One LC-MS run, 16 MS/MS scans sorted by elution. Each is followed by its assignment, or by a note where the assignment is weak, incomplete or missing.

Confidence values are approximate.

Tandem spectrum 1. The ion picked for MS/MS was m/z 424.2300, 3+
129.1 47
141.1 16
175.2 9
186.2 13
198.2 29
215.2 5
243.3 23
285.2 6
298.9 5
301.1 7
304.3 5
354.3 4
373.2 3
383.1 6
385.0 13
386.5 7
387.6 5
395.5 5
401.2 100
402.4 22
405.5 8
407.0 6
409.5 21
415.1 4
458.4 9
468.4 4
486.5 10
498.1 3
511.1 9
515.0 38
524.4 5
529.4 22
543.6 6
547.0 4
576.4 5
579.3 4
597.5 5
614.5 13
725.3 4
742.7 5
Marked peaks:
- 401.2: y3
- 515.0: y8++
- 243.3: b2
- 529.4: y4
- 402.4: y3 isotope
- 614.5: b5
- 458.4: y7++
- 175.2: y1
- 215.2: a2
- 304.3: y2
- 468.4: b4-NH3
Peptide: [Carbamidomethyl]-GKLEEQKPER
Confidence in the match: 60%
Competing matches: GK[Carbamidomethyl]LEEQKPER (10%); GKLE[Carbamidomethyl]EQKPER (5%)
Same sequence; the site is what is uncertain.

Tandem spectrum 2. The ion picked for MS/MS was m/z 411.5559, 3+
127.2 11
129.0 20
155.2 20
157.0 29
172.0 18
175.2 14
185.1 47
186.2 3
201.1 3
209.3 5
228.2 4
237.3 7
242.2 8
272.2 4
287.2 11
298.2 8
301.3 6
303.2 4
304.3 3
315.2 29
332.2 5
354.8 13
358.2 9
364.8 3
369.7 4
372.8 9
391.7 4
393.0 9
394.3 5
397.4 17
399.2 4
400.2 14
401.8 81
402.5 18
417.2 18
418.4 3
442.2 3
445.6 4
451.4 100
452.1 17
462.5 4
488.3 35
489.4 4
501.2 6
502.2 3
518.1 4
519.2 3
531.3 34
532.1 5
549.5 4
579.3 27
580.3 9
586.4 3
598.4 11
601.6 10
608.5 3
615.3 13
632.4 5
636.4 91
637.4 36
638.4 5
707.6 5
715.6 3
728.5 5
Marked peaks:
- 451.4: y8++
- 488.3: y4
- 531.3: y9++
- 157.0: y1-H2O
- 315.2: b2-NH3
- 172.0: b1
- 417.2: y3
- 175.2: y1
- 354.8: y9+++
- 601.6: y5
- 358.2: y6++
- 501.2: b4-NH3
- 332.2: b2
- 632.4: b5
- 489.4: y4 isotope
- 303.2: y2
- 418.4: y3 isotope
Peptide: [Carbamyl]-KC[Carbamidomethyl]SVNLANKR
Confidence in the match: 75%
Competing matches: K[Carbamyl]C[Carbamidomethyl]SVNLANKR (15%)
Same sequence; the site is what is uncertain.
Source protein: Four and a half LIM domains protein 1 (Fhl1, P97447)

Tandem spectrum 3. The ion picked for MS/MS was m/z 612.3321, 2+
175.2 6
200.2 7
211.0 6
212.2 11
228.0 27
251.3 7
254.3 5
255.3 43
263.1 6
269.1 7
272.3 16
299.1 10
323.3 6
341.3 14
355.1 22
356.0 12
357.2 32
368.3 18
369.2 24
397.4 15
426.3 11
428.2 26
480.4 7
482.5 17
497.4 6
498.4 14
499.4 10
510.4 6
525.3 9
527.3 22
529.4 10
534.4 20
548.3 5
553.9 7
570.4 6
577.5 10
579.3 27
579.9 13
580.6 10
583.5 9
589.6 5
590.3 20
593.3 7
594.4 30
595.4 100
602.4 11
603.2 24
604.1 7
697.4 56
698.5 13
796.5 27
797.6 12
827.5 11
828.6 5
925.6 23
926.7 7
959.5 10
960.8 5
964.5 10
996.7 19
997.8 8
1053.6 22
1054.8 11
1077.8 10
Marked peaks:
- 697.4: y5
- 796.5: y6
- 428.2: b4
- 925.6: y7
- 527.3: b5
- 1053.6: y9
- 534.4: y4
- 996.7: y8
- 397.4: y3
- 698.5: y5 isotope
- 797.6: y6 isotope
- 1054.8: y9 isotope
- 827.5: b7
- 964.5: b8
- 997.8: y8 isotope
- 926.7: y7 isotope
- 200.2: a2
- 510.4: b5-NH3
- 828.6: b7 isotope
Peptide: [Carbamidomethyl]-IGAEVYHHLK
Confidence in the match: 80%

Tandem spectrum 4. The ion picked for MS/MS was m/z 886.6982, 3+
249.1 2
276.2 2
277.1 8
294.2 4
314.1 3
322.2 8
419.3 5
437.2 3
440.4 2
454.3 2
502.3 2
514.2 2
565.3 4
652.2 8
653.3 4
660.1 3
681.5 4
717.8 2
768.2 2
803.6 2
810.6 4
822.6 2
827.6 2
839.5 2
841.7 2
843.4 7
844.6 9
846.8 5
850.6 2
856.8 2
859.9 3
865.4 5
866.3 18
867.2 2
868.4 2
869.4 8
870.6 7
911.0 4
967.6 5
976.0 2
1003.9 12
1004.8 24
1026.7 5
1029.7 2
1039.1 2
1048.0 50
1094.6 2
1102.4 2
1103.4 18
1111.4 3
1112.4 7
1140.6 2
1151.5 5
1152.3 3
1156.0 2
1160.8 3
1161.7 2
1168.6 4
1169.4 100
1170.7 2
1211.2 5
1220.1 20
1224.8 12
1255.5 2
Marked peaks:
- 1169.4: y19++
- 1103.4: y18-NH3++
- 1003.9: y16++
- 277.1: y4++
- 322.2: b2
- 652.2: b5
- 967.6: b8
- 419.3: b3-H2O
- 1026.7: y8
- 911.0: y14++
- 565.3: b4
- 653.3: b5 isotope
- 681.5: y5
- 810.6: y6
- 437.2: b3
- 660.1: y10++
Peptide: [Carbamidomethyl]-YTDQSGEEEEDYESEEQLQHR
Confidence in the match: 70%

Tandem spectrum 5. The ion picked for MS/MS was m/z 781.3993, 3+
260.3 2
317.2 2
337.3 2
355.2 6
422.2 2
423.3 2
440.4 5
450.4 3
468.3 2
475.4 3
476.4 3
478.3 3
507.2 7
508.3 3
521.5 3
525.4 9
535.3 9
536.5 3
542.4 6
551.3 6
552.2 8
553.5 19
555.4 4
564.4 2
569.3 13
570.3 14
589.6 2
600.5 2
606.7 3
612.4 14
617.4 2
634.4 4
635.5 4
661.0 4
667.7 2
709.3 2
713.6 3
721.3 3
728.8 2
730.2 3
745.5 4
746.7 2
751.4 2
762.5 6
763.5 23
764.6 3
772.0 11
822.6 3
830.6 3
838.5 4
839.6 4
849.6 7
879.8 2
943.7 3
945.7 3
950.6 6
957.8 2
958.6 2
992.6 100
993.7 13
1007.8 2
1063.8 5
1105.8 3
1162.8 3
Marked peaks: no ion series assigned
Peptide: not identified

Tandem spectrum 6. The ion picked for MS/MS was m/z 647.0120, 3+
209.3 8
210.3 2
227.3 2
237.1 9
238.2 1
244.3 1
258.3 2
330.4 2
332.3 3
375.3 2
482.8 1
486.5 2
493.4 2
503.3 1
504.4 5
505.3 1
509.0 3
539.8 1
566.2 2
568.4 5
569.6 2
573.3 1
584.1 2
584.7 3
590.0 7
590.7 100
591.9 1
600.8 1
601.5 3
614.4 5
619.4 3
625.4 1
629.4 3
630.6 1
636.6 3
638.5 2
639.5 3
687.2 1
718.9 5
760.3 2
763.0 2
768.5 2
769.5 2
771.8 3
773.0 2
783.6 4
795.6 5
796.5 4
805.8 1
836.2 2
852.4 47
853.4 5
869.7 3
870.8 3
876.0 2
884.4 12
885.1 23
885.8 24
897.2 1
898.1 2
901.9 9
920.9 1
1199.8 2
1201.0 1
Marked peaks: no ion series assigned
Peptide: no peptide assigned

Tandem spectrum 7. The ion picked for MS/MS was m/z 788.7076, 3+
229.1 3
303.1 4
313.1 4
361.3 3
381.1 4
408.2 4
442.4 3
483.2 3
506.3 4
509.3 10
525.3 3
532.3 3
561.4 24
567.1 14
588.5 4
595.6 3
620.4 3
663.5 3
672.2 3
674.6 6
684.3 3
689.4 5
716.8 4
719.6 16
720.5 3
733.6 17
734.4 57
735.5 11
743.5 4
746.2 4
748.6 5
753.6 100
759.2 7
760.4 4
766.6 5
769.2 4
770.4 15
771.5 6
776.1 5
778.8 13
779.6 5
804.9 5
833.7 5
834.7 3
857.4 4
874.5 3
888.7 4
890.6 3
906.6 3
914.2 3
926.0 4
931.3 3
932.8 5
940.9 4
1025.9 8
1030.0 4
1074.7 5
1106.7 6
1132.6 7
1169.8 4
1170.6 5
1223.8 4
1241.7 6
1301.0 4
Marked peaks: no ion series assigned
Peptide: no peptide assigned

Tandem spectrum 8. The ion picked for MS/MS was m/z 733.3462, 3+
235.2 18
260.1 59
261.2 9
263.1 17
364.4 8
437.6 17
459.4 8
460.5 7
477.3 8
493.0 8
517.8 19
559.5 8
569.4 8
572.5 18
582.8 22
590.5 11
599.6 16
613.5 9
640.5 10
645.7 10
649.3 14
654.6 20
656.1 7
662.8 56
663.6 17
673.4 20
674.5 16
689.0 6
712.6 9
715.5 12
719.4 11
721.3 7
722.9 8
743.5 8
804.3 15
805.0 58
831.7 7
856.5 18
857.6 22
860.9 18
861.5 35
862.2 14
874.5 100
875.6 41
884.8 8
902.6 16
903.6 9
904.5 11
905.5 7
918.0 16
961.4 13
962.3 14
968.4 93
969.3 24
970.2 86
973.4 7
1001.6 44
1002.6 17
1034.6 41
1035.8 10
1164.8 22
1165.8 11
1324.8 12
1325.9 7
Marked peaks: no ion series assigned
Peptide: unknown

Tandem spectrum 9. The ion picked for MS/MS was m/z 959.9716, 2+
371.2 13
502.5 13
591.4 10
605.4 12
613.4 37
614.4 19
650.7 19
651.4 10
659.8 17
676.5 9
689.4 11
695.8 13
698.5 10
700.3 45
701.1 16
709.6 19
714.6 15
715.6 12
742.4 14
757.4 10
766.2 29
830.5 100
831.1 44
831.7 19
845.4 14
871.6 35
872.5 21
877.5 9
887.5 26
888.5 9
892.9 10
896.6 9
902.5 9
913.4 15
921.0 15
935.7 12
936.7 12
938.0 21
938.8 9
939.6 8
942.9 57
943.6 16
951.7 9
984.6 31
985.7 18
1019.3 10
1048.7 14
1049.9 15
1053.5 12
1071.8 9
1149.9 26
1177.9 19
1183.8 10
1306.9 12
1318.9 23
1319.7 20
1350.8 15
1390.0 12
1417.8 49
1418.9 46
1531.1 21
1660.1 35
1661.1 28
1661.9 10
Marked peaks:
- 830.5: b13++
- 1417.8: b11
- 1418.9: b11 isotope
- 613.4: b4
- 871.6: b6
- 1660.1: b13
- 984.6: b7
- 1661.1: b13 isotope
- 1318.9: b10
- 872.5: b6 isotope
- 1531.1: b12
- 1319.7: b10 isotope
- 1177.9: y10
- 614.4: b4 isotope
- 985.7: b7 isotope
- 714.6: a5
- 742.4: b5
- 1048.7: y9
- 502.5: y4
- 935.7: y8
- 1306.9: y11
- 1071.8: b8
Peptide: [Carbamidomethyl]-HFRDEELSC[Carbamidomethyl]SVLELK
Confidence in the match: 55%
Competing matches: H[Carbamidomethyl]FRDEELSC[Carbamidomethyl]SVLELK (10%); HFRD[Carbamidomethyl]EELSC[Carbamidomethyl]SVLELK (5%)
Same sequence; the site is what is uncertain.

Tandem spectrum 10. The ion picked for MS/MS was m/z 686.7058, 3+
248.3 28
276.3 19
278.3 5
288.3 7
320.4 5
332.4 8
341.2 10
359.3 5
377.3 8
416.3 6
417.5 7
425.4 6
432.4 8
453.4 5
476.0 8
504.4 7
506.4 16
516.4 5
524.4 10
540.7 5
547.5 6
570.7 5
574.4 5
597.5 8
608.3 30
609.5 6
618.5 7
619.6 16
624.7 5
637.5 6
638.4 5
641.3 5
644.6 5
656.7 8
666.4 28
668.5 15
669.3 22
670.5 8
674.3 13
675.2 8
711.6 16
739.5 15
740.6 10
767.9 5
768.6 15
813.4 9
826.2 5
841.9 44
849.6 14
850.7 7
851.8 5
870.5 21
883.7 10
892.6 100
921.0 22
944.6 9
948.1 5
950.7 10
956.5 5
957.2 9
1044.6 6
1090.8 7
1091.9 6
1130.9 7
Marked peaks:
- 892.6: b17++
- 841.9: y15++
- 870.5: y16++
- 711.6: y13++
- 506.4: b5-H2O or y14-H2O+++
- 849.6: y8
- 883.7: b17-H2O++
- 524.4: b5
- 950.7: y9
- 332.4: y3
- 377.3: b4
- 597.5: y11++
- 476.0: y9++
- 850.7: y8 isotope
- 425.4: y8++
- 637.5: b6
- 359.3: b4-H2O
- 767.9: y14++
- 320.4: b3
- 956.5: b18++
Peptide: AFTGFIVEAD[Carbamidomethyl]TPGIHIGKK
Confidence in the match: 55%
Competing matches: AFTGFIVE[Carbamidomethyl]ADTPGIHIGKK (15%)
Same sequence; the site is what is uncertain.

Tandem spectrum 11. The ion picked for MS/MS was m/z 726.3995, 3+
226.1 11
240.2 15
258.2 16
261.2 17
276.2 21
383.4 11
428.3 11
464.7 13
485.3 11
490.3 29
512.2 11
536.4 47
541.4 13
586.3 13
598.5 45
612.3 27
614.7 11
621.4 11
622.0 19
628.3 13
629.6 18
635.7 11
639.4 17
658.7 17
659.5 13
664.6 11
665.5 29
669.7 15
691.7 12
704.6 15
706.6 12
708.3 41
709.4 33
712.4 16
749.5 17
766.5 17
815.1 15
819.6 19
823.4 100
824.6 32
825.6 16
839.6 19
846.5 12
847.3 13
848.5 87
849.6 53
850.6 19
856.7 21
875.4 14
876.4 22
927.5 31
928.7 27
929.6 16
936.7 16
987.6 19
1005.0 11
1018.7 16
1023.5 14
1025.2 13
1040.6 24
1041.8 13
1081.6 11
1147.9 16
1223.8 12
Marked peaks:
- 823.4: y7
- 536.4: y4
- 824.6: y7 isotope
- 927.5: b9
- 665.5: y5
- 1040.6: b10
- 856.7: b8
- 987.6: b18++
- 1023.5: y9
- 1041.8: b10 isotope
- 541.4: b5
- 428.3: b4
- 621.4: b12++
Peptide: AVEKLSVEALNSLTGEFK[Carbamidomethyl]GK
Confidence in the match: 55%
Competing matches: AVEKLSVEALNSLTGE[Carbamidomethyl]FKGK (10%)
Same sequence; the site is what is uncertain.

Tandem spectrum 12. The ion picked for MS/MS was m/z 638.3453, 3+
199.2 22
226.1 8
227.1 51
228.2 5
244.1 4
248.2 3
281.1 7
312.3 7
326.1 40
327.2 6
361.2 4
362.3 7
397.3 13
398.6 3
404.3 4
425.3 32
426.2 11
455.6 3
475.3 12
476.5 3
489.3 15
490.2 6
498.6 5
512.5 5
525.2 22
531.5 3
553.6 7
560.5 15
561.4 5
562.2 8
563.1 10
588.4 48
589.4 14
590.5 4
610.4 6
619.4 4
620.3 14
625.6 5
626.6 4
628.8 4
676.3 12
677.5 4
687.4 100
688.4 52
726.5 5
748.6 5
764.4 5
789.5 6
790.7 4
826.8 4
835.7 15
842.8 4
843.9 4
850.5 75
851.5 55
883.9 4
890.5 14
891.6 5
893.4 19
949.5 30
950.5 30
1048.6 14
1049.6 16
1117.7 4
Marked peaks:
- 893.4: y17++ or b9-NH3
- 835.7: y16++
- 890.5: y8
- 676.3: y6
- 563.1: b11++ or y5
- 226.1: b2-H2O
- 789.5: y7
- 891.6: y8 isotope
- 361.2: y3
- 244.1: b2
- 1117.7: y10
- 619.4: b12++
- 248.2: y2
- 455.6: b9++
Peptide: KN[Deamidated]GGLGHMNITLLSDITK
Confidence in the match: 95%
Mods: deamidation on N2; Calculated monoisotopic mass: 1912.0088 Da; Mass error: +2.8 ppm; Cleavages seen: 8 of 17; Source protein: Thioredoxin-dependent peroxide reductase, mitochondrial (Prdx3, P20108); Order taken from the database: K1-N2, G3-M8, L13-D15, T17-K18

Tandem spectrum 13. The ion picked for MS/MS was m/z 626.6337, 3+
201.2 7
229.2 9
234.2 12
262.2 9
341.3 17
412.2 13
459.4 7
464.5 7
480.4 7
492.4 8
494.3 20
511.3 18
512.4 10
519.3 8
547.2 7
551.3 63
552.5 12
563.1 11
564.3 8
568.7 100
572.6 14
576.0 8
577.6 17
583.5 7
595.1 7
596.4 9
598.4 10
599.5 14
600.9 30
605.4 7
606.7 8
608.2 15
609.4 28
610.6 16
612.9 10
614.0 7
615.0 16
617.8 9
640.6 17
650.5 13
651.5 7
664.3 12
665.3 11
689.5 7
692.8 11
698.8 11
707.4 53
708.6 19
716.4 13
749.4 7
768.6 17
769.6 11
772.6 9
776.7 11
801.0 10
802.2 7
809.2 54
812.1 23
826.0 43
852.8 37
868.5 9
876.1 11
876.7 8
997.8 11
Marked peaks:
- 551.3: y5
- 809.2: y14++
- 707.4: y7
- 852.8: b15++
- 494.3: y4
- 708.6: y7 isotope
- 615.0: b10++
- 650.5: y6
- 552.5: y5 isotope
- 234.2: a2
- 664.3: b11++
- 692.8: b12++
- 262.2: b2
- 689.5: y7-H2O
- 651.5: y6 isotope
Peptide: NFDD[Carbamidomethyl]YMKSLGVGFATR
Confidence in the match: 25%
Competing matches: NFD[Carbamidomethyl]DYMKSLGVGFATR (25%); NFDDYMK[Carbamidomethyl]SLGVGFATR (15%); NFDDYM[Carbamidomethyl]KSLGVGFATR (10%)
Same sequence; the site is what is uncertain.

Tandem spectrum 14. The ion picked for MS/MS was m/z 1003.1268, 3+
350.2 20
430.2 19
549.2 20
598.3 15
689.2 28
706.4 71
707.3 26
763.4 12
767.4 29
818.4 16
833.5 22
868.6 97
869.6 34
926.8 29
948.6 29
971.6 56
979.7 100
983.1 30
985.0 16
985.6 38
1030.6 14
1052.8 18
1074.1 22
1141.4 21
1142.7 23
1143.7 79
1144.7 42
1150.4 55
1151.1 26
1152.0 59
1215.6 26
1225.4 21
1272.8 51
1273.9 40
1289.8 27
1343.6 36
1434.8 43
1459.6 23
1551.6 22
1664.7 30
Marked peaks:
- 868.6: y7
- 1143.7: y9
- 706.4: b6
- 1152.0: y20++
- 971.6: b9
- 1272.8: y10
- 1144.7: y9 isotope
- 1273.9: y10 isotope
- 1343.6: y11
- 869.6: y7 isotope
- 1664.7: b15
- 767.4: b14-H2O++
- 689.2: b6-NH3
- 1289.8: b23++
- 707.3: b6 isotope
- 1142.7: y20-H2O++
- 1551.6: b14
- 1225.4: b22++
- 430.2: y3
Peptide: C[Carbamidomethyl]C[Carbamidomethyl]AEANPPAC[Carbamidomethyl]YGTVLAEFQPLVEE[Carbamidomethyl]PK
Confidence in the match: 30%

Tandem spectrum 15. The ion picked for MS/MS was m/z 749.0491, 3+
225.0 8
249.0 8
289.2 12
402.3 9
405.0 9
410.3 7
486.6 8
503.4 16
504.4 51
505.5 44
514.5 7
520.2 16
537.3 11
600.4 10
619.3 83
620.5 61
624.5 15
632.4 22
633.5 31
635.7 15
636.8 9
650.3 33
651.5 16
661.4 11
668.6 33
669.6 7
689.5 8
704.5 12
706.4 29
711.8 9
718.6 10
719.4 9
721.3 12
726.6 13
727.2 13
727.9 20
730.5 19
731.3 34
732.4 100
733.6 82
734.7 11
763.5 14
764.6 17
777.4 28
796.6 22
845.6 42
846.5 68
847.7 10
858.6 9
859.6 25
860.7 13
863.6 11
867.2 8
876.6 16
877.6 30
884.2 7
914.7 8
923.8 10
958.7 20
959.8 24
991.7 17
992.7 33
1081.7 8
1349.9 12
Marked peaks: no ion series assigned
Peptide: no reliable match

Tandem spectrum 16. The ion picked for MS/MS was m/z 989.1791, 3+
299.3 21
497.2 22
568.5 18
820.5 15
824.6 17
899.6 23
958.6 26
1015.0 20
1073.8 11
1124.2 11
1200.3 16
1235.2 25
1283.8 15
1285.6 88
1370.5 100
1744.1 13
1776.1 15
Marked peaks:
- 958.6: y16++
- 1235.2: y21++
- 899.6: y8
- 497.2: b5
- 299.3: b3
- 1015.0: y17++
- 568.5: b6
- 824.6: b8
- 1283.8: b23++
Peptide: [Carbamidomethyl]-AVAVVAQQLLSQGEHYWEVEVGDKPR
Confidence in the match: 40%

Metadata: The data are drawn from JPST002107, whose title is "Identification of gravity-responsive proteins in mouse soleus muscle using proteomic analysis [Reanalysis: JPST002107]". Organism of origin: Mus musculus. Conditions of this sample: strain: C57BL/6J; material: soleus muscle; treatment: spaceflight. Protein digestion was performed with trypsin. Which instrument? LTQ Orbitrap Elite. MS2 resolution: low (0.5 m/z tolerance).